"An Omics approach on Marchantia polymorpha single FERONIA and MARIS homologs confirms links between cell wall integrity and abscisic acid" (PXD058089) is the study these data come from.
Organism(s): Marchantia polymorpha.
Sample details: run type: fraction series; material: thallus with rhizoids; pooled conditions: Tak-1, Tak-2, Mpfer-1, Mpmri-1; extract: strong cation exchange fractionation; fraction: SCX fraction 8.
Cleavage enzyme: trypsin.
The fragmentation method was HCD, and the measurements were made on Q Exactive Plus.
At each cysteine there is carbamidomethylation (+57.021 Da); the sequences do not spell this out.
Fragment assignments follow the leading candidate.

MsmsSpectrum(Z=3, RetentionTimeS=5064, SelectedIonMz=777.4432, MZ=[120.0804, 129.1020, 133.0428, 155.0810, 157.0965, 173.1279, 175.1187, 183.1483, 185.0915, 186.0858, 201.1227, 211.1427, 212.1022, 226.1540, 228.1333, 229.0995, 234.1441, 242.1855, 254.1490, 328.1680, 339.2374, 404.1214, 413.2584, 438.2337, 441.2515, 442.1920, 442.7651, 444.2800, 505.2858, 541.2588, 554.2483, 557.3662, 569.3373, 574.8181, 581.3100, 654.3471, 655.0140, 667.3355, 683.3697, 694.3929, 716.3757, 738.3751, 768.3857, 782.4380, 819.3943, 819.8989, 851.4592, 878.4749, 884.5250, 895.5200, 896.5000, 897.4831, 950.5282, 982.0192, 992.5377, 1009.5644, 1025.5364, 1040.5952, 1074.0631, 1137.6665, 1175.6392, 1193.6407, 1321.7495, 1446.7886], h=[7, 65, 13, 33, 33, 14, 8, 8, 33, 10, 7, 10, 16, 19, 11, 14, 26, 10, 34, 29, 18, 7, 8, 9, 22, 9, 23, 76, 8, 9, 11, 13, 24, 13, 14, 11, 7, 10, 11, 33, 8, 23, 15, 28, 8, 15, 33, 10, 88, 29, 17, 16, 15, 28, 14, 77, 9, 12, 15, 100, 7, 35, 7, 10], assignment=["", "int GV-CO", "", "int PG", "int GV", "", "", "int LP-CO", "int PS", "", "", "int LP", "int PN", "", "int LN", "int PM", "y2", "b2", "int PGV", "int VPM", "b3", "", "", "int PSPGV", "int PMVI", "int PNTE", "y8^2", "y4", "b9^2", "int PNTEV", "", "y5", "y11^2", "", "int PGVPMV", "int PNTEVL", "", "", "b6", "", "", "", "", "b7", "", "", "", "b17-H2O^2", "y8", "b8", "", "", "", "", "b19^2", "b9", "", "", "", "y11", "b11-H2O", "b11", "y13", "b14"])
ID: KLPNTEVLNPSPGVPMVIPIKS 0.99
PTMs: none
Calculated monoisotopic mass: 2329.3079 Da
Share of listed intensity explained: 72%
Bonds covered: 12 of 21
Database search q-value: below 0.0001
Taxon: Marchantia polymorpha
Observed mass: 2329.308 Da
Residues the ladder does not order: K1-L2, N4-E6, P10-S11, P12-V14, P15-V17, K21-S22